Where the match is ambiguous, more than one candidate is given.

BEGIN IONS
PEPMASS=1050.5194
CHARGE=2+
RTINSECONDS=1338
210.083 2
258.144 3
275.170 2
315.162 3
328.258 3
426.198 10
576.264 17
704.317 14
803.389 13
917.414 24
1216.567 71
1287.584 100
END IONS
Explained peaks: y2 +QK 275.170, y5 +GED 576.264, y6 +Q 704.317, y7 +V 803.389, y11 1216.567, y12 +A 1287.584, y2-NH3 258.144, b5-NH3 426.198
Rank 1: AGISNLTGVAGNQNVQGEDQK (90%)
Precursor error: -0.0 ppm
Precursor neutral mass: 2099.024 Da
Residues whose order the peaks leave open: A1-V9, G11-N14, G17-D19, Q20-K21

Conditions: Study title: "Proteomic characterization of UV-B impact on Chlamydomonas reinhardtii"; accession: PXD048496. Sample species: Chlamydomonas reinhardtii. Experimental condition: material: cells, membrane-enriched pellet; treatment: UV-B; time: 16 h; medium: High Salt Medium. Proteolysis was carried out with trypsin. Instrument for these spectra: Q Exactive HF.